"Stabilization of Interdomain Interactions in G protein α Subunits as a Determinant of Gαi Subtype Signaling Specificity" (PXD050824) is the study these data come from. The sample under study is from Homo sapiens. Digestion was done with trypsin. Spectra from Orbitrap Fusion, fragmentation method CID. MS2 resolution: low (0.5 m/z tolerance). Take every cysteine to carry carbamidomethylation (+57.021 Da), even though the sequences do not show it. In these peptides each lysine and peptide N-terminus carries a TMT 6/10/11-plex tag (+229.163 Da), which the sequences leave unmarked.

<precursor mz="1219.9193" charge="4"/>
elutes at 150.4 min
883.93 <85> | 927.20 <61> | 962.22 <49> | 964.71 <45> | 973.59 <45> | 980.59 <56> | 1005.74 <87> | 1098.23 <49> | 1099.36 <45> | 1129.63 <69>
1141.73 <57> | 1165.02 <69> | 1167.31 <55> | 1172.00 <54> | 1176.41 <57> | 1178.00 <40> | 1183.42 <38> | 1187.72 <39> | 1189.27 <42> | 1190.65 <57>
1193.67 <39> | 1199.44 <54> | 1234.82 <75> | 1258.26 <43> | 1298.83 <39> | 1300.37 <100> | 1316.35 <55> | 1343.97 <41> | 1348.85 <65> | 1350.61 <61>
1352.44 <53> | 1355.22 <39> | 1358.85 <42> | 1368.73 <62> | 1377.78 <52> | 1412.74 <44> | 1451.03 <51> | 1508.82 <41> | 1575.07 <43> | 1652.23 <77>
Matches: no confident match